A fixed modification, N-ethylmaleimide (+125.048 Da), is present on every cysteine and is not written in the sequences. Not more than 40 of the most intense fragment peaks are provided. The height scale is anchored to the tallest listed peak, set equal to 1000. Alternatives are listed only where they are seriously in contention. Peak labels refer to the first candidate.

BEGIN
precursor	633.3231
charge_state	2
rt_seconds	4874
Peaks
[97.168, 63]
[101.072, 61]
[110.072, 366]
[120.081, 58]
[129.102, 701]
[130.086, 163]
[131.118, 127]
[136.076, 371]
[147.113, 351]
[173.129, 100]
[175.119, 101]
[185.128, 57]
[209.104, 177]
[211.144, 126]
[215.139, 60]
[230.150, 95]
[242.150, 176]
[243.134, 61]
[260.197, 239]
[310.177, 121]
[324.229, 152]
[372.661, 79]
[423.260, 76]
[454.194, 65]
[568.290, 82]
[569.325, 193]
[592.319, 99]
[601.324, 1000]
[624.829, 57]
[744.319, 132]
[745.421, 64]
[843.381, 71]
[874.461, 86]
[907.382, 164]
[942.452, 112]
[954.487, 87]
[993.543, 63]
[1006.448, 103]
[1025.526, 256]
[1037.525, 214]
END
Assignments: 101.072 (imm Q), 110.072 (imm H), 129.102 (y(1)-18), 130.086 (y(1)-17), 136.076 (imm Y), 147.113 (y(1)), 209.104 (b(2)), 260.197 (y(2)), 372.661 (b(6)(2+)), 454.194 (b(7)(2+)), 601.324 (precursor-64(2+)), 744.319 (b(6)), 843.381 (b(7)-64), 907.382 (b(7)), 942.452 (b(8)-64), 993.543 (y(8)-64), 1006.448 (b(8))
Best candidate: HAM[Oxidation]M[Oxidation]QLYVLK (99%)
Calculated monoisotopic mass: 1264.6308 Da | Intensity explained: 63% | Backbone bonds with an ion: 5 of 9 | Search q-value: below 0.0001 | Organism: Drosophila melanogaster | Residues whose order the peaks leave open: H1-A2, M3-L6

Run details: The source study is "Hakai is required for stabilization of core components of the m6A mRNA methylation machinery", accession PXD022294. In terms of species, the sample is from Drosophila melanogaster. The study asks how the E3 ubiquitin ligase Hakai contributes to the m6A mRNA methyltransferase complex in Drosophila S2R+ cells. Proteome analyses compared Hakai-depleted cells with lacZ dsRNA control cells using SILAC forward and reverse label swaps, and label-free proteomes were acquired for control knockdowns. The sample: strain: S2R+; material: cells; genotype: control knockdown (lacZ dsRNA). The protease used was trypsin. Acquisition details: instrument Q Exactive Plus, fragmentation HCD.